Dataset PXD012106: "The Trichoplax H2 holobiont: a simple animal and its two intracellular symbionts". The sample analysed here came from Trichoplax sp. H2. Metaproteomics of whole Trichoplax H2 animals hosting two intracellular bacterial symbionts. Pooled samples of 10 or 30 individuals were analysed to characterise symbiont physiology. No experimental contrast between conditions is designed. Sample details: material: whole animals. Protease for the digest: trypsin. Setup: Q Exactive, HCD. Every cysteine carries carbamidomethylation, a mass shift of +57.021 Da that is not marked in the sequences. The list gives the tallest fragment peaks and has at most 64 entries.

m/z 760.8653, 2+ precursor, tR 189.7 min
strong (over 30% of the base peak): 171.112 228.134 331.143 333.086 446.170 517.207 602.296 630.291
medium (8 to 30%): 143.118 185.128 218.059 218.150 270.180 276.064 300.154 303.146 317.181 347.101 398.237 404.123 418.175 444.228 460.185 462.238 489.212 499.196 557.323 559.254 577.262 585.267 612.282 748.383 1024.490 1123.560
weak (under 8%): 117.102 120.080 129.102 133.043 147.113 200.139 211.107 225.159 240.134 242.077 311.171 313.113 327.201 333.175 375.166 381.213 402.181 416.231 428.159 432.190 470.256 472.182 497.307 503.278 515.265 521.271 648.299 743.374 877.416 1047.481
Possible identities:
- INM[Oxidation]VEVM[Oxidation]DPWVR, 0.90
Modified residues: oxidation on M3 and oxidation on M7
Chemical formula: C66H105N17O20S2
Error: -0.2 ppm
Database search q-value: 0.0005
Measured neutral mass: 1519.716 Da
Ions assigned: a2 (200.14) | b2-NH3 (211.11) | b2 (228.13) | b3-CH4SO (311.17) | b3 (375.17) | y4 (557.32) | b5-H2O (585.27) | y8 (1047.48)
Likely also present: AVVQVFEGTSGIDAK [z=2] - y1 (147.11) | b2 (171.11) | y2 (218.15) | b3 (270.18) | y3 (333.18) | b4 (398.24) | b5 (497.31) | y8 (748.38) | y10 (1024.49) | y11 (1123.56)